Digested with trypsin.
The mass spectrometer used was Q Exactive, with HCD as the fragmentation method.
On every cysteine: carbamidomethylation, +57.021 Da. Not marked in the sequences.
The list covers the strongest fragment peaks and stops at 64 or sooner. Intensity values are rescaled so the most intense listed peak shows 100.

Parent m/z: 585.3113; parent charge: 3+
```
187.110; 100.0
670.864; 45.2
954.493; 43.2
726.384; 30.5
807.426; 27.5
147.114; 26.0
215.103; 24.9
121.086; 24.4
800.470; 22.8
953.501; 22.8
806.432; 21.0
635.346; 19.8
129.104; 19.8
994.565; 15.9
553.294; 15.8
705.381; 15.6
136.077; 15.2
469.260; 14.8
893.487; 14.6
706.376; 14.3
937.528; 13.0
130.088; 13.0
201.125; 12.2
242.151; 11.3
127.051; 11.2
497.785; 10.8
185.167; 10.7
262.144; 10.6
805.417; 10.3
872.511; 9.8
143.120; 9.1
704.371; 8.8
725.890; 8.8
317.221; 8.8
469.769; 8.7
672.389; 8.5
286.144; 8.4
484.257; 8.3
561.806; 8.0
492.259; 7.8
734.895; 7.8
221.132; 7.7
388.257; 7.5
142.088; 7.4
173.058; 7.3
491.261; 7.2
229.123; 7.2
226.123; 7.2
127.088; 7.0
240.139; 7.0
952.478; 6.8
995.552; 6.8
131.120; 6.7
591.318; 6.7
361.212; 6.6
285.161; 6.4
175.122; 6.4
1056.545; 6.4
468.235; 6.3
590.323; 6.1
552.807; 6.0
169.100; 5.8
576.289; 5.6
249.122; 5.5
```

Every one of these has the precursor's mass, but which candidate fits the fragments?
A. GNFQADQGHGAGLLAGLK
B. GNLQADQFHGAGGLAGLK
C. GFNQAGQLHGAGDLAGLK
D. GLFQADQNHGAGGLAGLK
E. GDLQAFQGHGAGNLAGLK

Result: E, GDLQAFQGHGAGNLAGLK. Matched ions (b and y): 3 for A, 5 for B, 4 for C, 4 for D and 11 for E.

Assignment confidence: 99%
Labelled peaks:
mz,ion
670.864,y14++
726.384,y15-NH3++
147.114,y1
800.470,y9
635.346,y13++
129.104,y1-H2O
994.565,y11
553.294,y12-NH3++
937.528,y10
130.088,y1-NH3
242.151,internal-LAG
497.785,y11++
317.221,y3
286.144,b3
561.806,y12++
734.895,y15++
388.257,y4
173.058,b2